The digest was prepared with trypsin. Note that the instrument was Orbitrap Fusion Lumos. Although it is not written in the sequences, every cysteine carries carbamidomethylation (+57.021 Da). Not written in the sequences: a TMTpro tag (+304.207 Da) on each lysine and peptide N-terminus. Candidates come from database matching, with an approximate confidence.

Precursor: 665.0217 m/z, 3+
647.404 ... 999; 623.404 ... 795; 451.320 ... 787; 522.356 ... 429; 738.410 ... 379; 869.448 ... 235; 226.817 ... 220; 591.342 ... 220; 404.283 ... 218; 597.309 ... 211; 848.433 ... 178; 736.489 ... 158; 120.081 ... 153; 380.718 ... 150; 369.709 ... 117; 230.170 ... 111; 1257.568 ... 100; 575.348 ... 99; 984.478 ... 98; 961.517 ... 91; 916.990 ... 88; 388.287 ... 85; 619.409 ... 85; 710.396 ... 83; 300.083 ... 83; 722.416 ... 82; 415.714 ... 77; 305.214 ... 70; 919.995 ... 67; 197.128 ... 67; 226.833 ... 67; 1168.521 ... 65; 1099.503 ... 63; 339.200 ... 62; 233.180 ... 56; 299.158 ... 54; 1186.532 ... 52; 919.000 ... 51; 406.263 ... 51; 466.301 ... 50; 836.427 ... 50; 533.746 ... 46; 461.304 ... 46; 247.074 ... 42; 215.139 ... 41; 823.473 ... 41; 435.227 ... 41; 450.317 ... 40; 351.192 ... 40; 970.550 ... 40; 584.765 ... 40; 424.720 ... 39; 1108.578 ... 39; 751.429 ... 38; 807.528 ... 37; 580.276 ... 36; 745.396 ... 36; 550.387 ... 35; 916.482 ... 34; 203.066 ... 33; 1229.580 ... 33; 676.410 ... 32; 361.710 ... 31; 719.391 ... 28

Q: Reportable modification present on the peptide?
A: Yes, the following: oxidation on M5.

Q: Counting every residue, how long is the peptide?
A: 13 residues.

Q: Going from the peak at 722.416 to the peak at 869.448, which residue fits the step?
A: The gap comes to 147.032. The residue that fits is methionine (M) with oxidation, residue mass 147.035.

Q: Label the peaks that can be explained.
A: 451.320 is y1, 522.356 is y2, 623.404 is y3, 736.489 is y4, 807.528 is y5, 404.283 is b1, 461.304 is b2, 575.348 is b3, 722.416 is b4, 869.448 is b5, 984.478 is b6, 1099.503 is b7, 1186.532 is b8, 1257.568 is b9, 1168.521 is b8-H2O, 1229.580 is a9, 197.128 is internal IT-H2O, 203.066 is internal DS, 215.139 is internal IT, 120.081 is Imm-F, 305.214 is intact tag

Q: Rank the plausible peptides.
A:
* VGNFM[Oxidation]DDSAITAK (high)